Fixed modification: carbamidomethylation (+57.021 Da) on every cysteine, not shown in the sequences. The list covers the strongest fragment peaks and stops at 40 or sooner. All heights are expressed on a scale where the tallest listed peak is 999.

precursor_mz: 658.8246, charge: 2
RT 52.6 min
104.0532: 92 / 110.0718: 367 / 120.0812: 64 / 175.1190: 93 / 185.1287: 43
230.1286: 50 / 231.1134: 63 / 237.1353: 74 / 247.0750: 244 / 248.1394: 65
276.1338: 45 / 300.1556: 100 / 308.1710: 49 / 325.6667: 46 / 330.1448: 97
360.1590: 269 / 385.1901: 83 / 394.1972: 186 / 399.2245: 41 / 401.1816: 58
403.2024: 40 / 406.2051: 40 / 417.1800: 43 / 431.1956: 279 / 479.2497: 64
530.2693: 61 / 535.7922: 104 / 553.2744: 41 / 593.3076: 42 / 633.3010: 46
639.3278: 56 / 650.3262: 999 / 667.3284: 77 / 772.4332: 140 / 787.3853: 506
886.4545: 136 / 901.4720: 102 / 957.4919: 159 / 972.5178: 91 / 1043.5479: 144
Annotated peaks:
y6	650.33
y7	787.39
imm H	110.07
b4	431.20
b3	360.16
b2	247.08
y7++	394.20
y9	957.49
y8	886.45
y10++	535.79
int(DIA)	300.16
y1	175.12
imm M	104.05
y7-H2O++	385.19
b6	667.33
int(VH)	237.14
imm F	120.08
y9++	479.25
b5	530.27
a6	639.33
int(AVH)	308.17
y6-NH3	633.30
y6++	325.67
int(IA)	185.13
y11++	593.31
y5	553.27
int(DIAV)	399.22
y4	406.21
a4	403.20
Suggested sequence: MDIAVHPFSSGR (0.98)
Molecular formula: C57H89N17O17S | Monoisotopic mass: 1315.6343 Da | Explained intensity: 83% | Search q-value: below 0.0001 | Protein: Metal-dependent carboxypeptidase (Pden_3700, A1B8C3) | Protein positions: 220-231 | Species: Paracoccus denitrificans | Residues whose order the peaks leave open: S9-G11

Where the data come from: The sample was obtained from Paracoccus denitrificans PD1222. Experimental condition: strain: PD1222; material: cells; time: mid-exponential phase; extract: SDS lysate, tryptic peptides (SP3). The sample was digested using trypsin. Instrument of acquisition: Q Exactive.